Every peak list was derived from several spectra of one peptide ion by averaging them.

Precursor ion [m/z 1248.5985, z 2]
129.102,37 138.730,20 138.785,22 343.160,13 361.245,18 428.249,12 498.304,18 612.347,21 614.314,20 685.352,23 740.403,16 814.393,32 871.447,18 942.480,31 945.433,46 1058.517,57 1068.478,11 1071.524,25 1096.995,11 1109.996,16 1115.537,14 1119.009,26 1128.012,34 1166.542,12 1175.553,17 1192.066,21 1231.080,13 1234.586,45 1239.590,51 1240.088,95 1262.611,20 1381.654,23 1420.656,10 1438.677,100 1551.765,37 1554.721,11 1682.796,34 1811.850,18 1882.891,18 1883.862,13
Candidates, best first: {"IKGEGEAEMLGFYEAMQNHTIK": "99%"}
Intensity explained: 92%; Bond coverage: 19 of 21; Source protein: Uncharacterized protein YbiB (ybiB, P30177); Protein's organism: Escherichia coli; Order not shown by the fragments: G3-E4, G5-E6
Peak labels:
129.10: y1-H2O
361.25: y3
428.25: b4
498.30: y4
612.35: y5
614.31: b6
685.35: b7
740.40: y6
814.39: b8
871.45: y7
942.48: y8
945.43: b9
1058.52: b10
1068.48: b19^2
1071.52: y9
1110.00: b20-H2O^2
1115.54: b11
1119.01: b20^2
1128.01: y20^2
1166.54: b21-H2O^2
1175.55: b21^2
1192.07: y21^2
1234.59: y10
1239.59: precursor-H2O^2
1240.09: precursor-NH3^2
1262.61: b12
1381.65: y11
1420.66: y12-H2O
1438.68: y12
1551.77: y13
1554.72: b14
1682.80: y14
1811.85: y15
1882.89: y16

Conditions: Taxonomy: Escherichia coli. Fragmentation by HCD.